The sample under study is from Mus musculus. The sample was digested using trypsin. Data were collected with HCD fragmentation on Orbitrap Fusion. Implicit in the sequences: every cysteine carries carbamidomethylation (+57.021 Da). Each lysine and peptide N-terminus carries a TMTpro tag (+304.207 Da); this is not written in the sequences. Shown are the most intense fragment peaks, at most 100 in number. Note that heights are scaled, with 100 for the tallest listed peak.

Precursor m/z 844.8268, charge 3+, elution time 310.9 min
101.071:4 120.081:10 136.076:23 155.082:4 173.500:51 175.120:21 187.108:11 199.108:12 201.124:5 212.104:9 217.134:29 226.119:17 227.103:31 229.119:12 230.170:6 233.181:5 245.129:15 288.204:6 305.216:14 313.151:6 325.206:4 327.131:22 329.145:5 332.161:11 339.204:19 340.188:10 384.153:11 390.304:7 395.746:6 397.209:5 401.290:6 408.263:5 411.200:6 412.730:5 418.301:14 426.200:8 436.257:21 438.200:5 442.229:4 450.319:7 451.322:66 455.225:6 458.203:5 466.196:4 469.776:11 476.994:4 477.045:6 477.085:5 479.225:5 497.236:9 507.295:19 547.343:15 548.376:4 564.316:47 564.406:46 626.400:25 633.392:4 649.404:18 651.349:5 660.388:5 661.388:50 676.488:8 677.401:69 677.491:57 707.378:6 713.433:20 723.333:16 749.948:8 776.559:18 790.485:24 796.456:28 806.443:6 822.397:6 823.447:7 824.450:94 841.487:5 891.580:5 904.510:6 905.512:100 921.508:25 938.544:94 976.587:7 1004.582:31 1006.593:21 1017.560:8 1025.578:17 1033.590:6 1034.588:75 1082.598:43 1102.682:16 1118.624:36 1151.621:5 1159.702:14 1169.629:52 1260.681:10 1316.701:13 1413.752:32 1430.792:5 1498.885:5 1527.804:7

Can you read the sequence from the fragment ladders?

The precursor, m/z 844.8268 with charge state 3+, has neutral mass 2531.459 Da.

y ladder, starting at 19.018 for water plus a proton, read from the C-terminus:
y1 451.322: +432.304 = K(+304.21)
y2 564.406: +113.084 = L/I
y3 677.491: +113.085 = L/I
y4 776.559: +99.068 = V
y5 891.580: +115.021 = D
y7 1102.682: +211.102 = tentatively N + P, order unknown
y8 1159.702: +57.020 = G
y(n) 1498.885: +339.183 = residues not identified by this step
Last y -> MH+ (whole peptide): 1033.58 = residues not identified by this step

b ions read from the N-terminal end; the starting point is a proton (1.007):
b1 418.301: +417.294 = L/I with the terminal +304.21
b2 547.343: +129.042 = E
b3 661.388: +114.045 = N
b4 824.450: +163.062 = Y
b5 921.508: +97.058 = P
b6 1034.588: +113.080 = L/I
b8 1260.681: +226.093 = tentatively E + P, order unknown
b10 1430.792: +170.111 = tentatively A + V, or G + L/I, order unknown

Given the precursor mass, the b ion at 1260.681 and the y ion at 1159.702 break bonds that are 113.09 apart: L/I

Partial sequence: LENYPL<226.093>LG<211.102>DVLLK. L is written for L/I.

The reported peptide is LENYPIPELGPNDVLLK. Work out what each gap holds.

226.093 Da is PE, whose residues add up to 226.095.
211.102 Da is PN, whose residues add up to 211.096.
Total: 2531.450 Da calculated, 2531.459 Da from the precursor.

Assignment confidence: 99%
Peak labels: 824.450 is b4; 1034.588 is b6; 451.322 is y1; 677.491 is y3; 661.388 is b3; 564.406 is y2; 1413.752 is b10-NH3; 796.456 is a4; 921.508 is b5; 136.076 is imm Y; 327.131 is int(PND); 1006.593 is a6; 776.559 is y4; 1102.682 is y7; 547.343 is b2; 305.216 is intact tag; 418.301 is b1; 1159.702 is y8; 384.153 is int(GPND); 340.188 is int(IPE); 1260.681 is b8; 426.200 is int(PNDV); 749.948 is y11^2; 1017.560 is b6-NH3; 390.304 is a1; 806.443 is b4-H2O; 1498.885 is y11; 1430.792 is b10; 891.580 is y5; 329.145 is int(NDV); 397.209 is int(PELG); 633.392 is a3; 442.229 is int(NDVL)
Another precursor seems to contribute: MAGILDVNPFSGSPQSPQLIR, 3+, precursor 844.46. Ions: 175.120 is y1; 288.204 is y2; 401.290 is y3; 507.295 is b2; 564.316 is b3; 626.400 is y5; 677.401 is b4; 713.433 is y6; 790.485 is b5; 841.487 is y7; 905.512 is b6; 938.544 is y8; 1004.582 is b7; 1025.578 is y9; 1082.598 is y10; 1118.624 is b8; 1169.629 is y11; 1316.701 is y12; 1527.804 is y14